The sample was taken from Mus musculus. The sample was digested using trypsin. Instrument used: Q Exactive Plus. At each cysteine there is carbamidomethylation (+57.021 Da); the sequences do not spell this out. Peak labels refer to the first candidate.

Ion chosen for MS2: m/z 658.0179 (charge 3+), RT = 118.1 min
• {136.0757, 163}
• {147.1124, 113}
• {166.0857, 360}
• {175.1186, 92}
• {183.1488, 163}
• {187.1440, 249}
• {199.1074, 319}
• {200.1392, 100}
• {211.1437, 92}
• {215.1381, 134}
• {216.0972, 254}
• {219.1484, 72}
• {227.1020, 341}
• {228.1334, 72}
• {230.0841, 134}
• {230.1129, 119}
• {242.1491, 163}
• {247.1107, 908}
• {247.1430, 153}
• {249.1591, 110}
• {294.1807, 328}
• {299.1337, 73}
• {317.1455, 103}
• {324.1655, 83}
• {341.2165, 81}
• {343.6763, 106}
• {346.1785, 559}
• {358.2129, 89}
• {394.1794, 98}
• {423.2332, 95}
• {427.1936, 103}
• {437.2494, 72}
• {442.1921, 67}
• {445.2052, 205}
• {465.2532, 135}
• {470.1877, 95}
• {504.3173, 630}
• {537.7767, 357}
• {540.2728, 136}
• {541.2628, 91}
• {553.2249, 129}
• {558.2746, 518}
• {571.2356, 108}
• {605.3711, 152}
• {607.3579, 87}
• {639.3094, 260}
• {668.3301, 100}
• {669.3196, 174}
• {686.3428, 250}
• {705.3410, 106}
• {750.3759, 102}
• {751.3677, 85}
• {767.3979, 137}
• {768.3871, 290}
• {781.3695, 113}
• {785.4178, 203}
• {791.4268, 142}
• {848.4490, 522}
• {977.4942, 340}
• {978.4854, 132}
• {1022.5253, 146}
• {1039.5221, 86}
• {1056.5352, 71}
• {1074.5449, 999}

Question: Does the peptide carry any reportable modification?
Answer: No, nothing to report.

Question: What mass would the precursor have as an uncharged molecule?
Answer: In daltons, 1971.032, from (m/z − 1.00728) × 3.

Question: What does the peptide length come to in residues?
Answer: It has 18 residues.

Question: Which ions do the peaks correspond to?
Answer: y1 = 147.1124; y2 = 294.1807; y4 = 504.3173; y5 = 605.3711; y7 = 791.4268; y8 = 848.4490; y9 = 977.4942; y10 = 1074.5449; y10²⁺ = 537.7767; b2 = 216.0972; b3 = 317.1455; b4 = 445.2052; b6 = 686.3428; b7 = 785.4178; y10-H2O = 1056.5352; b3-H2O = 299.1337; b4-H2O = 427.1936; b5-H2O = 540.2728; b5-NH3 = 541.2628; b6-H2O = 668.3301; b6-NH3 = 669.3196; b7-H2O = 767.3979; b7-NH3 = 768.3871; internal LP-CO = 183.1488; internal TP = 199.1074; internal QV-CO = 200.1392; internal LP = 211.1437; internal PE = 227.1020; internal QV = 228.1334; internal TQ = 230.1129; internal QI = 242.1491; internal IQV = 341.2165; internal PIF = 358.2129; internal PEGGE = 470.1877; internal PEGGET = 571.2356

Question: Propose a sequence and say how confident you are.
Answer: {"TNTQIQVLPEGGETPIFK": "confident"}

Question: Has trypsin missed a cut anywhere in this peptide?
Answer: Missed sites: 0.

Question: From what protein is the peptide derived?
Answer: Scinderin (Scin, Q60604), residues 324 to 341.

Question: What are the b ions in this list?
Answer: b2, b3, b4, b6 and b7.